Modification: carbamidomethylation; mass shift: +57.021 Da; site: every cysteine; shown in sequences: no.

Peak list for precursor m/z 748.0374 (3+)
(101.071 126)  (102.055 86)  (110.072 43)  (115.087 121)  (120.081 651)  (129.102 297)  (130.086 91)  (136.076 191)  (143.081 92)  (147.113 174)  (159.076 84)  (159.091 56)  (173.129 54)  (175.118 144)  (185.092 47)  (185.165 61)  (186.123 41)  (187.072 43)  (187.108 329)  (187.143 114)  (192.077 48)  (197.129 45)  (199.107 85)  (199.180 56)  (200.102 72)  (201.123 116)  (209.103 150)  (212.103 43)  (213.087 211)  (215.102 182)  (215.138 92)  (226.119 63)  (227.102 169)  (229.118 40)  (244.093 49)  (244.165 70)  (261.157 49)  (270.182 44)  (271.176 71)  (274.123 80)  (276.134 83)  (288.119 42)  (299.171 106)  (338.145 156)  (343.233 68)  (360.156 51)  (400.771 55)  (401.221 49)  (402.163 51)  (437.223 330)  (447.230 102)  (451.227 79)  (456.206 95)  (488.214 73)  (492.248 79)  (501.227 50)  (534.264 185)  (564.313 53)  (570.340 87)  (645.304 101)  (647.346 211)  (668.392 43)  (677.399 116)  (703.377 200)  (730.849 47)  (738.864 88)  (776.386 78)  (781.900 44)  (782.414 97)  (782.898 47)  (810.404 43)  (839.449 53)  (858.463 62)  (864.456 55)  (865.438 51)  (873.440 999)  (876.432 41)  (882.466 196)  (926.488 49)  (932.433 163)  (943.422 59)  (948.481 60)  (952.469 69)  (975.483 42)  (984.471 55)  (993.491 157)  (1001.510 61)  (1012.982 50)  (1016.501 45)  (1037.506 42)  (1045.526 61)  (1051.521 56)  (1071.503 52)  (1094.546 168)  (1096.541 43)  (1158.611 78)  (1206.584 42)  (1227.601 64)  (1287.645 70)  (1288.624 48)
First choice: [Carbamyl]-VGVKPVGSDPDFQPELSGAGSR
Certainty: 99%
Explained intensity: 40% | Bonds covered: 11 of 21 | Source protein: Thioredoxin-like protein 1 (TXNL1, O43396) | Organism: Homo sapiens
Fragment annotation: 175.118 (y1); 447.230 (y5); 534.264 (y6); 647.346 (y7); 776.386 (y8); 873.440 (y9); 437.223 (y9 2+); 143.081 (b1); 200.102 (b2); 299.171 (b3); 882.466 (b9); 1094.546 (b11); 984.471 (y10-NH3); 492.248 (y10-H2O 2+); 864.456 (b9-H2O); 865.438 (b9-NH3); 115.087 (a1); 271.176 (a3); 360.156 (int PDF); 456.206 (int PVGSD); 488.214 (int PDFQ); 101.071 (imm(Q)); 102.055 (imm(E)); 120.081 (imm(F))

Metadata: Organism(s): Homo sapiens. Conditions of this sample: material: cell line; strain: PEO4. Protein digestion was performed with trypsin. Peptides were fragmented with HCD.